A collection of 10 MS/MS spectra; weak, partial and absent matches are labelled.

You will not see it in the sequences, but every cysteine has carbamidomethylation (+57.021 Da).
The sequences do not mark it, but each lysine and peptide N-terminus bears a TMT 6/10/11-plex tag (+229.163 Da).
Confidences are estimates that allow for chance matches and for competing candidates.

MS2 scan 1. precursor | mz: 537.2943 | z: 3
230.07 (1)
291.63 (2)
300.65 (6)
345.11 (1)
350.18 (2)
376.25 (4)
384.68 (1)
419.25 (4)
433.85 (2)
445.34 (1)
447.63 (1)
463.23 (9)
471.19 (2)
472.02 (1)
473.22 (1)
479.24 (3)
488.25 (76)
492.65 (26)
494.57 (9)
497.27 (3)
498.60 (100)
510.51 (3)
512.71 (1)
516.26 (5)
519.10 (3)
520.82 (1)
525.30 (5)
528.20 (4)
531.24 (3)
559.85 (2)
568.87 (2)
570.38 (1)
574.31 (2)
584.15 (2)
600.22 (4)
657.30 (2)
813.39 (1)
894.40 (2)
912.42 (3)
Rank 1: no peptide assigned
Neutral mass: 1608.861 Da

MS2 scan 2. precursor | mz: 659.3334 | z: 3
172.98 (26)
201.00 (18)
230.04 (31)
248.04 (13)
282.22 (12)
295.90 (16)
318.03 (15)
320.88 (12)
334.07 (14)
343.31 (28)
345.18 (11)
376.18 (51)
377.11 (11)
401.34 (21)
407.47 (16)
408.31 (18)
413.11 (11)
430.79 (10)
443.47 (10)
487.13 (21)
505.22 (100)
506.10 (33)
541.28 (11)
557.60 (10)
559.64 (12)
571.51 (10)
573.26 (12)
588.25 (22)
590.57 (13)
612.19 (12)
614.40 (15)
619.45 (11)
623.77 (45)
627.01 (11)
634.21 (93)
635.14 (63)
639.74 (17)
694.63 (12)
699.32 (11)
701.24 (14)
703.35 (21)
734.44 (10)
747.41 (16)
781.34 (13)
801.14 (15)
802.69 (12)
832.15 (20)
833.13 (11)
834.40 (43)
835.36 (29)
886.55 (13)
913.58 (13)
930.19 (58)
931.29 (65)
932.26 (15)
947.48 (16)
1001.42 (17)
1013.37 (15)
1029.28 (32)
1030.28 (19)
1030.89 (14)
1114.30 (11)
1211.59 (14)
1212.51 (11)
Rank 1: TS[Phospho]STDEVLSLEEK
Estimated probability: 45%
Other contenders: TSS[Phospho]TDEVLSLEEK (confidence 25%); T[Phospho]SSTDEVLSLEEK (confidence 20%)
These differ only in where the modification sits.
Neutral mass: 1974.978 Da
Identified fragments (best match): 505.22 -> y2+, 634.21 -> y3+, 931.29 -> b7-H3PO4+, 930.19 -> b6+, 376.18 -> y1+, 834.40 -> y5+, 506.10 -> y2+ iso1, 1029.28 -> b7+, 835.36 -> y5+ iso1, 588.25 -> b4-H3PO4+ or y8++, 487.13 -> b3-H3PO4+ or y2-H2O+, 703.35 -> b5-H3PO4+, 1030.28 -> b7+ iso1, 947.48 -> y6+, 747.41 -> y4+, 932.26 -> b7-H3PO4+ iso1, 801.14 -> b5+, 377.11 -> y1+ iso1

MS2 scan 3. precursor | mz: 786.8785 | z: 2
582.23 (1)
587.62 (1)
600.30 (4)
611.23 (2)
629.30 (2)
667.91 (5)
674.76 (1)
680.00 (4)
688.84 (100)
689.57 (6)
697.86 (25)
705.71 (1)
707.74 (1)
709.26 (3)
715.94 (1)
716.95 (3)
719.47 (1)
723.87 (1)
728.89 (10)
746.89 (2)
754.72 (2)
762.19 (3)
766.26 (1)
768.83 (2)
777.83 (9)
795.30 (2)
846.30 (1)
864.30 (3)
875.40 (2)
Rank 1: not identified
Neutral mass: 1571.742 Da

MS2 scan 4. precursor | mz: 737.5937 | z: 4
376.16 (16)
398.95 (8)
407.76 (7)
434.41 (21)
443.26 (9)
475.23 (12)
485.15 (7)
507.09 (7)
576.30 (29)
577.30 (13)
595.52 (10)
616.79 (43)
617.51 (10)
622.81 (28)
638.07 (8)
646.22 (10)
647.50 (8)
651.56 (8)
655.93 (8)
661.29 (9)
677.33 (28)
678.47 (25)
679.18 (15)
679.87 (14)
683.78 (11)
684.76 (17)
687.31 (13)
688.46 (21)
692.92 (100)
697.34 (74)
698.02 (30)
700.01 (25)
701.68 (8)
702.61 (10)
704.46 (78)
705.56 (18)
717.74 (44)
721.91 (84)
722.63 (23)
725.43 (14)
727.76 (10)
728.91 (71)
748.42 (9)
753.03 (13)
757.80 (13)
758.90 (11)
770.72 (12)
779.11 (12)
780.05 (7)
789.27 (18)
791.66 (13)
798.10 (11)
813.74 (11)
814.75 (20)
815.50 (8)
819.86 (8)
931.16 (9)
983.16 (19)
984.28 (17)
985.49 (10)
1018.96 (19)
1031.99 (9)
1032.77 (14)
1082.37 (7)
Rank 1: EGS[Phospho]LAEADHTAHEEM[Oxidation]EAHTTVK
Estimated probability: 70%
Other contenders: EGSLAEADHT[Phospho]AHEEM[Oxidation]EAHTTVK (confidence 25%)
These differ only in where the modification sits.
Taxon: Homo sapiens | Neutral mass: 2946.346 Da
Identified fragments (best match): 576.30 -> y3+, 677.33 -> y4+, 376.16 -> y1+, 577.30 -> y3+ iso1, 475.23 -> y2+, 779.11 -> y11++, 1031.99 -> b16++, 655.93 -> b16-H3PO4+++, 647.50 -> b11-H3PO4++, 407.76 -> y5++, 1082.37 -> b8+, 485.15 -> b3-H3PO4+

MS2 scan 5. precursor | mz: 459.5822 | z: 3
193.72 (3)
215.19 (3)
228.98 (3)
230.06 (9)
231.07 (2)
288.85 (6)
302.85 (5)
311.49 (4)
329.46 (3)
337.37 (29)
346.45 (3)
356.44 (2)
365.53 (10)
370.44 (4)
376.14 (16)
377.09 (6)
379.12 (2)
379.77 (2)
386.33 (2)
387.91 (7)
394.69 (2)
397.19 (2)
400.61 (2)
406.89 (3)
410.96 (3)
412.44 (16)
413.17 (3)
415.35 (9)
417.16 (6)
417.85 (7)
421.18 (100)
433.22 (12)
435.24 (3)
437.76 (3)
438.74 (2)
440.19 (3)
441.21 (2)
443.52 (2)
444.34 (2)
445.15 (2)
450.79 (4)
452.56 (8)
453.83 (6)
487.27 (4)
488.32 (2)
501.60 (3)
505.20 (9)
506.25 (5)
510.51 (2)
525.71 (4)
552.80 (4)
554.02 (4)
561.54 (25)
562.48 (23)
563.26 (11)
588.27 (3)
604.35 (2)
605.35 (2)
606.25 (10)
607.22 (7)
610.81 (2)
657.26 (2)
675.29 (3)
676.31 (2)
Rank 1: RAFS[Phospho]TEK
Estimated probability: 95%
PTMs: phosphorylation on S4 | Calculated monoisotopic mass: 1375.7267 Da | Taxon: Homo sapiens | Neutral mass: 1375.725 Da
Identified fragments: 337.37 -> b4-H3PO4++, 376.14 -> y1+, 606.25 -> y3+, 505.20 -> y2+, 377.09 -> y1+ iso1, 675.29 -> y4-H3PO4+, 604.35 -> b3+

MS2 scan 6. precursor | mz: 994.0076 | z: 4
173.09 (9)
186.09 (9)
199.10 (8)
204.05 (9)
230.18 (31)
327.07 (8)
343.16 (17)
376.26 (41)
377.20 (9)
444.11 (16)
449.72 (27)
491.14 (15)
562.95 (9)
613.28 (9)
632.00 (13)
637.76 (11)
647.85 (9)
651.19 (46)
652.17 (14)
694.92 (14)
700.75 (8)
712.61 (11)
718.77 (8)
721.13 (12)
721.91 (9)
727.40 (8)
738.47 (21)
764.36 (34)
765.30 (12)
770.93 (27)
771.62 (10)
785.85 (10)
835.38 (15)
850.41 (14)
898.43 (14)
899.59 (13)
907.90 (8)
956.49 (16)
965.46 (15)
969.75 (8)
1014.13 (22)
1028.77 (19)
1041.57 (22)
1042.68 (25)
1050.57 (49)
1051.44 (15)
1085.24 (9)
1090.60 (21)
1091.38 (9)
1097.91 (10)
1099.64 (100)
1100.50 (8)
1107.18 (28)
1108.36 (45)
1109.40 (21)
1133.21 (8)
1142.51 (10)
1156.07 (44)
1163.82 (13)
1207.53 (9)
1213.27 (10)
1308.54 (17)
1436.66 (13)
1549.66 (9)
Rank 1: LTPKPETS[Phospho]FEENDGNIILGATVDTQLCDK
Estimated probability: 85%
Other contenders: LTPKPET[Phospho]SFEENDGNIILGATVDTQLCDK (confidence 15%)
These differ only in where the modification sits.
PTMs: phosphorylation on S8 | Calculated monoisotopic mass: 3972.0048 Da | Taxon: Homo sapiens | Neutral mass: 3972.001 Da
Identified fragments (best match): 1099.64 -> b15++, 1050.57 -> b15-H3PO4++, 651.19 -> y3+, 1108.36 -> y7+, 1156.07 -> b16++, 376.26 -> y1+, 764.36 -> y4+, 1107.18 -> b16-H3PO4++, 449.72 -> b4++, 1042.68 -> b14++, 1014.13 -> b13++, 1109.40 -> y7+ iso1, 1090.60 -> b15-H2O++, 343.16 -> b1+, 1308.54 -> y9+, 956.49 -> b12++, 444.11 -> b2+, 491.14 -> y2+, 652.17 -> y3+ iso1, 898.43 -> b4+, 850.41 -> b11-H3PO4++, 1436.66 -> y11+, 1163.82 -> b17-H3PO4++, 765.30 -> y4+ iso1, 785.85 -> b10-H3PO4++, 647.85 -> b8-H3PO4++, 1549.66 -> y12+, 562.95 -> b6++, 1207.53 -> y8+, 377.20 -> y1+ iso1, 613.28 -> b7++, 718.77 -> y11++, 969.75 -> precursor-H3PO4++++, 907.90 -> b12-H3PO4++

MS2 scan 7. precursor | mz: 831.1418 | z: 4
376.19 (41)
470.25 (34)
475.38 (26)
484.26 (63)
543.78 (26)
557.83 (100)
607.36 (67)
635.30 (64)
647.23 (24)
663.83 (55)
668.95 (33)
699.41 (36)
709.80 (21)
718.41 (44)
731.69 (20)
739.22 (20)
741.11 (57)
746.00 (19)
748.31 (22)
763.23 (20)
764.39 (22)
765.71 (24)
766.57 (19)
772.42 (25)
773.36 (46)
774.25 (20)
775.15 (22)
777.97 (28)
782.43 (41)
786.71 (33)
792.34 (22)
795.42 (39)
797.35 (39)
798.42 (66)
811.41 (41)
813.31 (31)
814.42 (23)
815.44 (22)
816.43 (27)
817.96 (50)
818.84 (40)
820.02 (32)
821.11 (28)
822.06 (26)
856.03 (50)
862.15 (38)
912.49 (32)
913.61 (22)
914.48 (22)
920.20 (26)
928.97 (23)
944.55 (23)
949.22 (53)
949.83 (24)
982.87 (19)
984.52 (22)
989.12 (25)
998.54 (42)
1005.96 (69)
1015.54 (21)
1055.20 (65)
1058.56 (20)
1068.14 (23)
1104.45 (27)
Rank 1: not identified
Neutral mass: 3320.538 Da

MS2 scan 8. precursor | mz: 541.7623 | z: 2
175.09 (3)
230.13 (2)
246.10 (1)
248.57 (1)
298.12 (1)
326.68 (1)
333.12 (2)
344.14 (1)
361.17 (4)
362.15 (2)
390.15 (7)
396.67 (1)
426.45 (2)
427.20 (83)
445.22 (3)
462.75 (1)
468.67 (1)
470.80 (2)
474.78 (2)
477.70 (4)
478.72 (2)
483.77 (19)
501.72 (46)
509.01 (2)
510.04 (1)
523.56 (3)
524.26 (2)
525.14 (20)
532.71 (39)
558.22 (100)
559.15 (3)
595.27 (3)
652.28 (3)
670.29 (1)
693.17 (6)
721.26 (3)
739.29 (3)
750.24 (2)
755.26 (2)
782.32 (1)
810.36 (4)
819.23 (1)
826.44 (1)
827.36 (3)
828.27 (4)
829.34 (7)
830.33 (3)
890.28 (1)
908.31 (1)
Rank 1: GGT[Phospho]PAGSAR
Estimated probability: 99%
PTMs: phosphorylation on T3 | Calculated monoisotopic mass: 1081.5120 Da | Taxon: Homo sapiens | Neutral mass: 1081.510 Da
Identified fragments: 558.22 -> y6+, 427.20 -> b3-H3PO4+, 532.71 -> precursor-H2O++, 525.14 -> b3+, 390.15 -> y4+, 693.17 -> b5+, 810.36 -> b8-H3PO4+, 595.27 -> b5-H3PO4+, 559.15 -> y6+ iso1, 721.26 -> y7-H2O+, 652.28 -> b6-H3PO4+, 175.09 -> y1+, 750.24 -> b6+, 333.12 -> y3+, 524.26 -> b4-H3PO4+, 908.31 -> b8+, 246.10 -> y2+

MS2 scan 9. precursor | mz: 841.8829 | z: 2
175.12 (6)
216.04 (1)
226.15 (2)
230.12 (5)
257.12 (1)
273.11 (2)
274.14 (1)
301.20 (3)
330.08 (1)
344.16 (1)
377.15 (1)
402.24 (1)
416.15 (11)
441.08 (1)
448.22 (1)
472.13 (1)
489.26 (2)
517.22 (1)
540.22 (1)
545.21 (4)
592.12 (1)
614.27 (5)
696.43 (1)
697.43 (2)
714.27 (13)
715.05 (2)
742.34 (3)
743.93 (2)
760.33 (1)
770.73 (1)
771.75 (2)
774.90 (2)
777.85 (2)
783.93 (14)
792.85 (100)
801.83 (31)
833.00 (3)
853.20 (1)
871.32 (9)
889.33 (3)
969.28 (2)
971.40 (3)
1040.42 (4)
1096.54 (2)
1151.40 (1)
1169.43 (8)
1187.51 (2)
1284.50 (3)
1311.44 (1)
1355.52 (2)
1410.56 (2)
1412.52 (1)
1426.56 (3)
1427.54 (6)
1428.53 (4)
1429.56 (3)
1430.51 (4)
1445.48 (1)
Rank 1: ADES[Phospho]QEPQSQVR
Estimated probability: 99%
PTMs: phosphorylation on S4 | Calculated monoisotopic mass: 1681.7511 Da | Taxon: Homo sapiens | Neutral mass: 1681.751 Da
Identified fragments: 792.85 -> precursor-H3PO4++, 714.27 -> y6+, 416.15 -> b2+, 871.32 -> b6-H3PO4+, 1169.43 -> y10-H3PO4+, 175.12 -> y1+, 614.27 -> b4-H3PO4+, 545.21 -> b3+, 1040.42 -> y9-H3PO4+, 301.20 -> b1+, 971.40 -> y8+, 1284.50 -> y11-H3PO4+, 742.34 -> b5-H3PO4+, 833.00 -> precursor-H2O++, 273.11 -> a1+, 969.28 -> b6+, 1410.56 -> b11-H3PO4+, 1096.54 -> b8-H3PO4+, 489.26 -> y4+, 1311.44 -> b10-H3PO4+

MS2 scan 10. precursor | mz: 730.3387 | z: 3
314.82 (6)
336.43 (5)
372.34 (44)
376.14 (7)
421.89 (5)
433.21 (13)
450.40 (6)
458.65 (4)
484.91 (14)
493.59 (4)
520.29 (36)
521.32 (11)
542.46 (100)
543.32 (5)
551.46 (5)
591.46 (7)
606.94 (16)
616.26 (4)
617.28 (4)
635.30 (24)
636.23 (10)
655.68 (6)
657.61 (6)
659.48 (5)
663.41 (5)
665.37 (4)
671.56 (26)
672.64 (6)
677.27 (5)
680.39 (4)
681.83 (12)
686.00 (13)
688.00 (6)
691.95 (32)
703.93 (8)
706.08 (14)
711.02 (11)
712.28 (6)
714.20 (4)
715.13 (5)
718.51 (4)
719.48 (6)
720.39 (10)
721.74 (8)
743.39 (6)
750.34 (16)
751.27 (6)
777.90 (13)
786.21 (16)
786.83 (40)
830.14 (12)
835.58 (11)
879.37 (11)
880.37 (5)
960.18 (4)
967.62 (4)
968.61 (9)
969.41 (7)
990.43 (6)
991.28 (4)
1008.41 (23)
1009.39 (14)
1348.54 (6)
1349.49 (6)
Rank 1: IDVSVS[Phospho]RYLNT[Phospho]S[Phospho]LPR
Estimated probability: 40%
Other contenders: IDVS[Phospho]VSRYLNT[Phospho]S[Phospho]LPR (confidence 20%); IDVS[Phospho]VS[Phospho]RYLNTS[Phospho]LPR (confidence 15%); IDVSVS[Phospho]RY[Phospho]LNTS[Phospho]LPR (confidence 15%)
These differ only in where the modification sits.
Neutral mass: 2187.994 Da
Identified fragments (best match): 372.34 -> b5++, 635.30 -> y5-H3PO4+, 1008.41 -> b14++, 484.91 -> b7-H3PO4++, 830.14 -> y6-NH3+, 636.23 -> y5-H3PO4+ iso1, 968.61 -> b7-H3PO4+, 591.46 -> y9-H3PO4++, 969.41 -> b7-H3PO4+ iso1, 743.39 -> b5+, 1348.54 -> y10-H3PO4+

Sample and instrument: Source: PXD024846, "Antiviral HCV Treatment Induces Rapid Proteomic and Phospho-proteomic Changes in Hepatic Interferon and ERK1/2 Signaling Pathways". The sample was sourced from Homo sapiens. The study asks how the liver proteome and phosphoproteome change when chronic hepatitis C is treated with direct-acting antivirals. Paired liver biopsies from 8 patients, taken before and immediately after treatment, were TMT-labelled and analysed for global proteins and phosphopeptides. Lysates reduced, alkylated, methanol/chloroform precipitated, LysC/trypsin digested, TMT10plex labelled, pooled; Fe-NTA phosphopeptide enrichment; nanoLC C18 Orbitrap, SPS-MS3 (HCD) and a second HCD-MS2 ion-trap analysis. Spectra from Orbitrap Fusion. Fragment masses are of low resolution, good to about 0.5 m/z.